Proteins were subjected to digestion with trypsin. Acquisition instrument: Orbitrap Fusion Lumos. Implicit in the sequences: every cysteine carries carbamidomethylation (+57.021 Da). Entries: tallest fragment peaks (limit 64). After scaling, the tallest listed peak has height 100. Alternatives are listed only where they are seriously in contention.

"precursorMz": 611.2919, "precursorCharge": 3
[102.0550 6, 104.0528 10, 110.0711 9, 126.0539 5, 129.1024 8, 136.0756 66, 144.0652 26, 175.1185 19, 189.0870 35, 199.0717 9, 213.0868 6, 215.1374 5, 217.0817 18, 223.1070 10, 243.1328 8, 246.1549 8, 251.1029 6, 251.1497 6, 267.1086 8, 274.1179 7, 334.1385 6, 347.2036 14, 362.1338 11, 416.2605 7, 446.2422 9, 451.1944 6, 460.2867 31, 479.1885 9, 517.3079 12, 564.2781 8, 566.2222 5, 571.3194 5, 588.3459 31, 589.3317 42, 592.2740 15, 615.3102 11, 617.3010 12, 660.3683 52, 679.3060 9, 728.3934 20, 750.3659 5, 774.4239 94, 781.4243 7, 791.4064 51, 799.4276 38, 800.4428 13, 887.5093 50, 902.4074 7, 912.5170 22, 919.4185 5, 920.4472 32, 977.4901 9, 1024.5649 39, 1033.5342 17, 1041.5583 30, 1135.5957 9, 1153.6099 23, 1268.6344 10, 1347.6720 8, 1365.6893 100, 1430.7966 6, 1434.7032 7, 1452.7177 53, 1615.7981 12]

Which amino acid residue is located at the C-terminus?
It is arginine (R).

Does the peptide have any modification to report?
None to report.

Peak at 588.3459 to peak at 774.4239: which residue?
The gap amounts to 186.0780; the matching residue is tryptophan (W) at residue mass 186.0793.

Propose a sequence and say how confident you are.
DTYSPDEHLWATLQR
Assignment confidence: 0.99

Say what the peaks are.
ion	m/z
immonium E	102.0550
immonium H	110.0711
immonium Y	136.0756
y(1)	175.1185
a(2)	189.0870
b(2)-H2O	199.0717
internal PD	213.0868
internal TL	215.1374
b(2)	217.0817
internal YS-CO	223.1070
internal YS	251.1029
internal HL	251.1497
internal EH	267.1086
b(3)-H2O	362.1338
y(3)	416.2605
internal PDEH	479.1885
y(4)	517.3079
y(5)-NH3	571.3194
y(5)	588.3459
internal PDEHL	592.2740
y(6)	774.4239
y(7)	887.5093
y(8)	1024.5649
y(9)-H2O	1135.5957
y(9)	1153.6099
y(10)	1268.6344
y(11)-H2O	1347.6720
y(11)	1365.6893
y(12)-H2O	1434.7032
y(12)	1452.7177